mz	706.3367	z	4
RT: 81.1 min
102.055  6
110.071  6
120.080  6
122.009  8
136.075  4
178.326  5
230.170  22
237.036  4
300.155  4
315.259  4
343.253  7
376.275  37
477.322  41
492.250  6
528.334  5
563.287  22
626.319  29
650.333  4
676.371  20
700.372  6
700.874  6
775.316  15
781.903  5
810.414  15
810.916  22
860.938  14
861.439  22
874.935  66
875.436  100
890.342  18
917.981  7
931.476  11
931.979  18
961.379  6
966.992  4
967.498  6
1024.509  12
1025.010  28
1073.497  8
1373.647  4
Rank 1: (tmt)-LC(mmts)AIPNLRENYGELADC(mmts)C(mmts)TK(tmt) (99%)
PTMs: a TMT 6/10/11-plex tag on the N-terminus, methylthio (MMTS) blocking on C2, methylthio (MMTS) blocking on C17, methylthio (MMTS) blocking on C18 and a TMT 6/10/11-plex tag on K20
Molecular formula: C112[13C]8H198N28[15N]2O35S6
Theoretical neutral mass: 2821.3169 Da
Error: +0.3 ppm
Taxon: Mus musculus
Precursor neutral mass: 2821.318 Da
Fragment assignments: 102.055 imm E | 136.075 imm Y | 230.170 tag ion | 300.155 int(GEL) | 315.259 a1 | 343.253 b1 | 376.275 y1 | 477.322 y2 | 492.250 b2 | 563.287 b3 | 626.319 y3 | 676.371 b4 | 700.372 b10(2+) | 700.874 b10(2+) iso1 | 775.316 y4 | 781.903 b11(2+) | 810.414 b12(2+) | 810.916 b12(2+) iso1 | 874.935 b13(2+) | 875.436 b13(2+) iso1 | 890.342 y5 | 931.476 b14(2+) | 931.979 b14(2+) iso1 | 961.379 y6 | 966.992 b15(2+) | 967.498 b15(2+) iso1 | 1024.509 b16(2+)

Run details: In terms of species, the sample is from Mus musculus. Experimental condition: strain: C57BL/6J; material: quadriceps muscle; extract: TiO2 phosphopeptide enrichment (acetyl-lysine flow-through); sex: female; mixed groups: young, aged, aged + Corylin, pooled reference. Proteins were proteolysed with trypsin. The instrument in this experiment was Orbitrap Fusion Lumos.